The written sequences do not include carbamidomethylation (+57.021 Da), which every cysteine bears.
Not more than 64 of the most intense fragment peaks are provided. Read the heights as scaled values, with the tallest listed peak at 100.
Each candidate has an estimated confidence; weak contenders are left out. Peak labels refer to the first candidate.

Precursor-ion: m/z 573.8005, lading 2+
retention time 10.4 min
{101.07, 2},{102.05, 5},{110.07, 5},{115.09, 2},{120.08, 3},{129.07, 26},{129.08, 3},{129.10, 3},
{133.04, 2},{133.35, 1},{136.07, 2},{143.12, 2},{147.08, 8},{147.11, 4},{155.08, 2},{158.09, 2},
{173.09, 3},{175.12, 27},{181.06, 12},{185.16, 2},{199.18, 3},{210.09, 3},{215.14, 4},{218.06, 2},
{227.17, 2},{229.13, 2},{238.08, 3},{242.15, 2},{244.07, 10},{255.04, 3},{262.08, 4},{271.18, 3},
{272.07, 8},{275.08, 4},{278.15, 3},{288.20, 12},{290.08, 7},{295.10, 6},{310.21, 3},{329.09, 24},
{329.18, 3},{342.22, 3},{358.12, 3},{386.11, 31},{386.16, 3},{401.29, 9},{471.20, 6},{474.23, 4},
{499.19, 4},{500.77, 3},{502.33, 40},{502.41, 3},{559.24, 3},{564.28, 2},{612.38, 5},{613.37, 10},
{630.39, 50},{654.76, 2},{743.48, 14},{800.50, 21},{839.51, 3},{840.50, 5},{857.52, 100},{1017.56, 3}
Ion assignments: 175.12 y1 | 288.20 y2 | 401.29 y3 | 502.33 y4 | 630.39 y5 | 743.48 y6 | 800.50 y7 | 857.52 y8 | 1017.56 y9 | 290.08 b2 | 158.09 y1-NH3 | 271.18 y2-NH3 | 612.38 y5-H2O | 613.37 y5-NH3 | 839.51 y8-H2O | 840.50 y8-NH3 | 500.77 y9-NH3²⁺ | 272.07 b2-H2O | 329.09 b3-H2O | 386.11 b4-H2O | 499.19 b5-H2O | 102.05 a1 | 262.08 a2 | 199.18 int(LL-CO) | 215.14 int(TL) | 218.06 int(CG) | 227.17 int(LL) | 242.15 int(LQ) | 275.08 int(CGG) | 101.07 Q immonium | 133.04 C(cam) immonium
Call: ECGGLQTLLR
Assignment confidence: 0.99
Chemical formula: C47H83N15O16S
Calculated mass: 1145.5863 Da
Precursor error: +0.1 ppm
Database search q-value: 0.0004
Observed mass: 1145.586 Da
Stretches of unproven order: none

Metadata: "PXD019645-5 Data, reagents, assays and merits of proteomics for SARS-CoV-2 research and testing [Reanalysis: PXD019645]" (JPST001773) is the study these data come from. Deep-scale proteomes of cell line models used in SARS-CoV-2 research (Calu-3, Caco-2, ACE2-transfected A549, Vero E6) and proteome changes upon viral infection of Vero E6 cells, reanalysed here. Proteolysis was carried out with trypsin. The instrument in this experiment was Orbitrap Fusion Lumos.